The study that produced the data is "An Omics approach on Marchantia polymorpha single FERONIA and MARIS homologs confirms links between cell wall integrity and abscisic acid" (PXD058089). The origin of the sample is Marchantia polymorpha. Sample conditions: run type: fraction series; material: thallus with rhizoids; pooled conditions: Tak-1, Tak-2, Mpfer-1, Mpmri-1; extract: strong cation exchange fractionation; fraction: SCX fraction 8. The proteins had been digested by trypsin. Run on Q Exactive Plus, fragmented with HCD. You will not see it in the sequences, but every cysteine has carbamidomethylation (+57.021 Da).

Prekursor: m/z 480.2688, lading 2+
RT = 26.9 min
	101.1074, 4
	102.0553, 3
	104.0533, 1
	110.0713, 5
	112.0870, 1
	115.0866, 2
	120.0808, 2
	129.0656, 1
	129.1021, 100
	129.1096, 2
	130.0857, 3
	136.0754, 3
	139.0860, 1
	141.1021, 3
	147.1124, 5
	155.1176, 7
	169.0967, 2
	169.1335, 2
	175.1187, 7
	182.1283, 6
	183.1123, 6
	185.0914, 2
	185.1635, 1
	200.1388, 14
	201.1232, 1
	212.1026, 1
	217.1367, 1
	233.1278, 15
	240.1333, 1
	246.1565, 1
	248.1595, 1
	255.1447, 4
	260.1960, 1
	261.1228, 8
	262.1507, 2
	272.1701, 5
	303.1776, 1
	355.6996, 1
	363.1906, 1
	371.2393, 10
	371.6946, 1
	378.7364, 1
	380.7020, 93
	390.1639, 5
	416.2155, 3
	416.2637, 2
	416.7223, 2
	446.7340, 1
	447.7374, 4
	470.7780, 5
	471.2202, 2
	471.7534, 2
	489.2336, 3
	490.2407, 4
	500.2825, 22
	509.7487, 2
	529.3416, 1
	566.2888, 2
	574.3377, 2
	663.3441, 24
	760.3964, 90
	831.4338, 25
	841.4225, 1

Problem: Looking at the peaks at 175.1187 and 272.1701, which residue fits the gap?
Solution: The gap equals 97.0514 and corresponds to proline (P), which has a residue mass of 97.0528.

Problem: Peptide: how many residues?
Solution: Its length is 8 residues.

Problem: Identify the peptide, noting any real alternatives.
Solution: KAPYEVPR [0.99]

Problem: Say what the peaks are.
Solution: {"y6++": 380.7020, "y6": 760.3964, "y7": 831.4338, "y5": 663.3441, "y4": 500.2825, "int. PY-CO": 233.1278, "b2": 200.1388, "y3": 371.2393, "int. PY": 261.1228, "y1": 175.1187, "b2-H2O": 182.1283, "b2-NH3": 183.1123, "int. PYE": 390.1639, "y2": 272.1701, "a1": 101.1074, "y2-NH3": 255.1447, "E immonium": 102.0553, "int. AP-CO": 141.1021, "Y immonium": 136.0754, "int. PYEV": 489.2336, "precursor-NH3++": 471.7534, "int. AP": 169.0967, "y6-H2O++": 371.6946, "R-NH3 immonium": 112.0870}